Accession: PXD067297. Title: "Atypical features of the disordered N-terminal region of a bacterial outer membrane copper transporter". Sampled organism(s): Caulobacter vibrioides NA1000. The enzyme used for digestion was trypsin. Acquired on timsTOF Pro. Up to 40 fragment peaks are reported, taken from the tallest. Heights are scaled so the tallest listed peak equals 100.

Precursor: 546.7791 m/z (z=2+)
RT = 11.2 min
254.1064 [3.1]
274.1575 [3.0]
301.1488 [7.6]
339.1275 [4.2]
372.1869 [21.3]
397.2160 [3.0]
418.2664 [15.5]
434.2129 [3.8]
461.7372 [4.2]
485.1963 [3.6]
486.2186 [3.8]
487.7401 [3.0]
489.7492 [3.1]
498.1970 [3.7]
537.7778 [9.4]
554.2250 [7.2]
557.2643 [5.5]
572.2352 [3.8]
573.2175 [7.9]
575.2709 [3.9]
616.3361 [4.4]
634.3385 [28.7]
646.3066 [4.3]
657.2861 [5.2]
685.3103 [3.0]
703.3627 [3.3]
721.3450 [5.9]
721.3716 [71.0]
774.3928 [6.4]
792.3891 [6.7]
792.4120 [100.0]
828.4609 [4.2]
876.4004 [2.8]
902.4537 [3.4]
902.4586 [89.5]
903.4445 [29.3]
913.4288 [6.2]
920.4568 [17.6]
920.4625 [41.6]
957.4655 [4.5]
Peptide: TAQASSESLAK
Probability correct: 99%
Modifications: none | Molecular formula: C44H77N13O19 | Calculated mass: 1091.5459 Da | Mass error: -2.0 ppm | Share of listed intensity explained: 79% | Bonds covered: 6 of 10 | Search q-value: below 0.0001 | Protein: K(+)-insensitive pyrophosphate-energized proton pump (hppA, Q9A8J0) | Residues: 107-117 | Taxon: Caulobacter vibrioides | Observed mass: 1091.544 Da | Order not shown by the fragments: T1-A2, S8-K11
Identified fragments:
  274.1575 y5++
  301.1488 b3
  372.1869 b4
  418.2664 y4
  487.7401 y10-NH3++
  537.7778 prec-H2O++
  616.3361 y6-H2O
  634.3385 y6
  657.2861 b7-H2O
  703.3627 y7-H2O
  721.3716 y7
  774.3928 y8-H2O
  792.4120 y8
  902.4586 y9-H2O
  903.4445 y9-NH3
  920.4625 y9